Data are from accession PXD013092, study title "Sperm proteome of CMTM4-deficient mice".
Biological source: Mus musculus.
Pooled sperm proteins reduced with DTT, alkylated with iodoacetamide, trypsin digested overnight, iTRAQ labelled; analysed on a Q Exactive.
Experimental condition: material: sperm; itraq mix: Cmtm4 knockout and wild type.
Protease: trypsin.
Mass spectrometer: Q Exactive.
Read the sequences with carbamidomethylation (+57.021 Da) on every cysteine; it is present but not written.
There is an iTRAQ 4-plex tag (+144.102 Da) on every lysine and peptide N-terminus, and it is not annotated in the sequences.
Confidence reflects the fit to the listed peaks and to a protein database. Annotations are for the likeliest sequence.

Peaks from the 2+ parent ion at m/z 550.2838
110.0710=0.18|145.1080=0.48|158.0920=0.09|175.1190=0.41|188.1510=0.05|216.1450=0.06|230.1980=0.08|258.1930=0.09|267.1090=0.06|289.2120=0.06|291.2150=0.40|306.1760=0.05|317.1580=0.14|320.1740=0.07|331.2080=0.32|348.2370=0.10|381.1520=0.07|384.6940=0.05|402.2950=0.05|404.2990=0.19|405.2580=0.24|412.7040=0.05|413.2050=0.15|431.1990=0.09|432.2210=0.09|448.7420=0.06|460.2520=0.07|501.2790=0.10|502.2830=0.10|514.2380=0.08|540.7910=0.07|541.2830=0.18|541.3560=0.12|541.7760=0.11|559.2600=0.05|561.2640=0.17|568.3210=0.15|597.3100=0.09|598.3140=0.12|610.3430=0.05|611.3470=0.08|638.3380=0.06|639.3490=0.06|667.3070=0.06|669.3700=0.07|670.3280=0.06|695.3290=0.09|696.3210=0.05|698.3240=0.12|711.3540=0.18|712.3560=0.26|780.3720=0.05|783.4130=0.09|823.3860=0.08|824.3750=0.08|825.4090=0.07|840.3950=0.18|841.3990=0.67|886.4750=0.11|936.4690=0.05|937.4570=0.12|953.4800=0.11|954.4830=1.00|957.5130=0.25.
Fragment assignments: {"291.2150": "y(1)", "348.2370": "y(2)", "405.2580": "y(3)", "568.3210": "y(4)", "669.3700": "y(5)", "783.4130": "y(6)", "317.1580": "b(2)", "431.1990": "b(3)", "331.2080": "y(2)-NH3", "514.2380": "b(4)-H2O", "541.2830": "parent-H2O++", "541.7760": "parent-NH3++", "145.1080": "whole tag"}
First choice: GDNTYGGK [99%]
Monoisotopic mass: 1098.5549 Da
Bonds covered: 6 of 7
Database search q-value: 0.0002
Protein match: Sterol carrier protein 2 (Scp2, P32020)
Position in protein: 334-341
Measured neutral mass: 1098.553 Da